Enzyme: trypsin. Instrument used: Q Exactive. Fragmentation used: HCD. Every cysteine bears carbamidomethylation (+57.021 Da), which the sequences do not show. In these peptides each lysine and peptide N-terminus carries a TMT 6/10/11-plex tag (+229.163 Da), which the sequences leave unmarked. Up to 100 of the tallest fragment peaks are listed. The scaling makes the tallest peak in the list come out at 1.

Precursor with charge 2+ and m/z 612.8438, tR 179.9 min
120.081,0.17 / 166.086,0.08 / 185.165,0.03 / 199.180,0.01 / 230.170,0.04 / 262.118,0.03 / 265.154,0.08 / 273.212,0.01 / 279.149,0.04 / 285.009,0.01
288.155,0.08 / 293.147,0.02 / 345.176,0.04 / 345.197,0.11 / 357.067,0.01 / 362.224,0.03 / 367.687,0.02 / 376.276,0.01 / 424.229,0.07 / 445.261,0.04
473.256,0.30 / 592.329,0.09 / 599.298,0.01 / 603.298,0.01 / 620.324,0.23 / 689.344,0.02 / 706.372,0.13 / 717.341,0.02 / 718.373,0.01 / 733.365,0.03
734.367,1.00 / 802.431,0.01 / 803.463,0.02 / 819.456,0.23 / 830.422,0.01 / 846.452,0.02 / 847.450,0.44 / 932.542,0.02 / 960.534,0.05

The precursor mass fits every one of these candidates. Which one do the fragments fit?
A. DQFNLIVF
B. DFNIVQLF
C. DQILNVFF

Answer: A
Match counts for b and y ions: 8 for A, 2 for B and 3 for C.

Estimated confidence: 99%
Peak labels:
* 166.086 = y1
* 265.154 = y2
* 345.197 = b1
* 473.256 = b2
* 620.324 = b3
* 734.367 = b4
* 847.450 = b5
* 960.534 = b6
* 603.298 = b3-NH3
* 717.341 = b4-NH3
* 830.422 = b5-NH3
* 445.261 = a2
* 592.329 = a3
* 706.372 = a4
* 819.456 = a5
* 932.542 = a6
* 262.118 = internal-FN
* 120.081 = F immonium
* 230.170 = intact tag